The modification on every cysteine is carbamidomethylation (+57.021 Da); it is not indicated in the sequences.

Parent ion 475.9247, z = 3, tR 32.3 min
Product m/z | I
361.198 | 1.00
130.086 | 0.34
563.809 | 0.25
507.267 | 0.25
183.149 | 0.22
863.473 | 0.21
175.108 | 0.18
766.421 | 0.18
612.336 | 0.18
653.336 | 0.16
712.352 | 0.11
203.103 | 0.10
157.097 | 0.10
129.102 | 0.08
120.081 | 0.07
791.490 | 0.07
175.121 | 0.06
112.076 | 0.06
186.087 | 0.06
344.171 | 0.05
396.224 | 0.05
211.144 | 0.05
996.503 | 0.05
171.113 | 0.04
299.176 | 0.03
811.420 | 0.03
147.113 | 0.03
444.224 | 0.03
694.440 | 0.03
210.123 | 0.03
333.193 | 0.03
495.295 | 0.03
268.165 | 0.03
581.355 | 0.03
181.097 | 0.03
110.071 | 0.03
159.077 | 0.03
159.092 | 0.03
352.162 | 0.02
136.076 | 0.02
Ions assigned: 175.12 [y1 +R] | 361.20 [y2 +W] | 507.27 [y8^2+] | 563.81 [y9^2+ +L] | 612.34 [y10^2+ +P] | 203.10 [b2 +TT] | 344.17 [y2-NH3] | 712.35 [y5-NH3] | 811.42 [y6-NH3] | 996.50 [y8-NH3] | 175.11 [a2] | 171.11 [int(LG)] | 183.15 [int(PL-CO)] | 186.09 [int(GQ)] | 211.14 [int(PL)] | 268.17 [int(PLG)] | 396.22 [int(PLGQ)] | 495.30 [int(PLGQV)] | 159.09 [Imm-W]
Plausible peptides:
* TTPLGQVPRDWR (probable)
Modified residues: none; Formula: C63H100N20O18; Share of listed intensity explained: 64%; Cleavages seen: 5 of 11; Neutral mass: 1424.752 Da; Residues the ladder does not order: G5-D10

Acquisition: Recorded for this sample: run type: standard. Tandem mass spectra were obtained by HCD. No biological sample was used; the peptides were synthesised.